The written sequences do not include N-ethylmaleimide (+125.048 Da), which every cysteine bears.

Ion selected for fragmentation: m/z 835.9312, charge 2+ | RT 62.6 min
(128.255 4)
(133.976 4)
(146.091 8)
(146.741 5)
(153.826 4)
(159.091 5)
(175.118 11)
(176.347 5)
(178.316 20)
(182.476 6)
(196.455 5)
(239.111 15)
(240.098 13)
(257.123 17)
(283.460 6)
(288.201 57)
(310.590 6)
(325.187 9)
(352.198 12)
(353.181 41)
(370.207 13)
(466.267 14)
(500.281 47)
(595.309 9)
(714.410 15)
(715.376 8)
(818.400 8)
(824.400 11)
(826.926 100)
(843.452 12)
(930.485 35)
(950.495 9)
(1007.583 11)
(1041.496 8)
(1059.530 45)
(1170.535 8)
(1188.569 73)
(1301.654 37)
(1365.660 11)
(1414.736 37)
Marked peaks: y1+ +R = 175.12 | y2+ +I = 288.20 | y4+ +PD = 500.28 | y6+ +TL = 714.41 | y7+ +E = 843.45 | y8+ +S = 930.49 | y9+ +E = 1059.53 | y10+ +Q[+0.9840] = 1188.57 | y11+ +I = 1301.65 | y12+ +L = 1414.74 | b2+ +QQ = 257.12 | b3+ +L = 370.21 | b2-H2O+ = 239.11 | b2-NH3+ = 240.10 | b3-H2O+ = 352.20 | b3-NH3+ = 353.18 | b4-NH3+ = 466.27 | b5-NH3+ = 595.31 | prec-H2O++ = 826.93
Suggested sequence: QQLIQ[+0.9840]ESETLPDIR
Confidence: 99%
Precursor error: -2.7 ppm
Matched intensity: 79%
Bond coverage: 10 of 13
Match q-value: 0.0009
Species: Rhodotorula toruloides
Observed mass: 1669.848 Da
Residues whose order the peaks leave open: T9-L10, P11-D12

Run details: Organisms in this study: Yarrowia lipolytica and Rhodotorula toruloides. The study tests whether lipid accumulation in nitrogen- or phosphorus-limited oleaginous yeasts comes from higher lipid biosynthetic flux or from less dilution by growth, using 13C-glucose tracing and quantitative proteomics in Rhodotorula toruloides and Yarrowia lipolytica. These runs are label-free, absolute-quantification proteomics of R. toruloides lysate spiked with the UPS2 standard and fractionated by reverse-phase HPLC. Conditions of this sample: strain: IFO0880; material: cells; method: label-free data-dependent acquisition, Orbitrap Fusion Lumos. Digestion was done with trypsin. Fragmentation | HCD.